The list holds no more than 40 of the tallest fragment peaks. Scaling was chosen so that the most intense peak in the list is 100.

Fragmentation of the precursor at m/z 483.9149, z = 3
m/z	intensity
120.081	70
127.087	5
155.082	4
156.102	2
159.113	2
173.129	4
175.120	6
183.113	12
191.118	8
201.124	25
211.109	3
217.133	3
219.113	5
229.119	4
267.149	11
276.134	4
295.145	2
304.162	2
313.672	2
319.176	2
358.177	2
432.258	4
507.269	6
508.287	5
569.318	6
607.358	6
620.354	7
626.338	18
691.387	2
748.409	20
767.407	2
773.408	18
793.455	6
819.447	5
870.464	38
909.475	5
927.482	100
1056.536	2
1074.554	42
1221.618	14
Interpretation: EVFFGPFGHKER
Probability correct: 0.99
Next best: none
PTMs: none
Chemical formula: C69H96N18O17
Error: +1.9 ppm
Intensity explained: 79%
Neutral mass: 1448.723 Da
Order not shown by the fragments: E1-V2
Peaks accounted for: 927.48 y8; 120.08 imm F; 1074.55 y9; 870.46 y7; 201.12 a2; 773.41 y6; 626.34 y5; 1221.62 y10; 267.15 int FF-CO; 175.12 y1; 569.32 y4; 909.48 y8-H2O; 127.09 int GP-CO; 155.08 int GP; 229.12 b2; 432.26 y3; 211.11 b2-H2O; 295.15 int FF; 313.67 y5++; 358.18 b3-H2O; 1056.54 y9-H2O; 304.16 y2

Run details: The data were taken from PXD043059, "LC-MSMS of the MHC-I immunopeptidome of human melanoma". Source species: Homo sapiens. Tissue or cell lysis in CHAPS buffer, MHC I immunoprecipitation with W6/32 antibody beads, acid elution, C18 stage-tip peptide isolation; nanoLC-MS/MS on Orbitrap (Q Exactive HF / HF-X), positive mode, data-dependent acquisition. Sample conditions: extract: MHC class I immunoprecipitated peptides. No protease was added before measurement.